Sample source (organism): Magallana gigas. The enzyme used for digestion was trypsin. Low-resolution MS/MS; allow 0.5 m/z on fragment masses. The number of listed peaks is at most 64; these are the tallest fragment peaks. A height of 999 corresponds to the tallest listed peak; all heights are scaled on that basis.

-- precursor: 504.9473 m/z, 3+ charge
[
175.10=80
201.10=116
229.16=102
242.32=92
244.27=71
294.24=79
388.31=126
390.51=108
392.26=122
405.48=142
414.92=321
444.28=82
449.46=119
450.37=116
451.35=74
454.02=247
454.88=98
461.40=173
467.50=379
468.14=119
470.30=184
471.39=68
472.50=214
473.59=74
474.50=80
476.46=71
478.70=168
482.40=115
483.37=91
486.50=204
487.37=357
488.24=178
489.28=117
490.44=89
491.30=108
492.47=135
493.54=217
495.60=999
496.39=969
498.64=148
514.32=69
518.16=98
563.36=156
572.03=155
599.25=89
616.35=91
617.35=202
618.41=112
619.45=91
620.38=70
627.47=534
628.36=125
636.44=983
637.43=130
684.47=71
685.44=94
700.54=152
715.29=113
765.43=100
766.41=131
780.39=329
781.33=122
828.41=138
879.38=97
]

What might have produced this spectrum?
LKEDKAPDIDIQK (99%)

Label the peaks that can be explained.
m/z 388.31: y3
m/z 616.35: y5
m/z 828.41: y7
m/z 414.92: y7++
m/z 514.32: y9++
m/z 572.03: y10++
m/z 636.44: y11++
m/z 700.54: y12++
m/z 467.50: y12+++
m/z 242.32: b2
m/z 685.44: b6
m/z 449.46: b8++
m/z 627.47: y11-H2O++

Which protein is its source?
Glycine--tRNA ligase (CGI_10023418, K1QBV3), residues 26 to 38 (shared; other genes: 3).

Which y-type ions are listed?
y3, y5, y7, y9, y10, y11 and y12.

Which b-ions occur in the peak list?
b2, b6 and b8.

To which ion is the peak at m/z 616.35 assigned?
m/z 616.35 is assigned as y5, that is, the last 5 residues (IDIQK), charge 1+.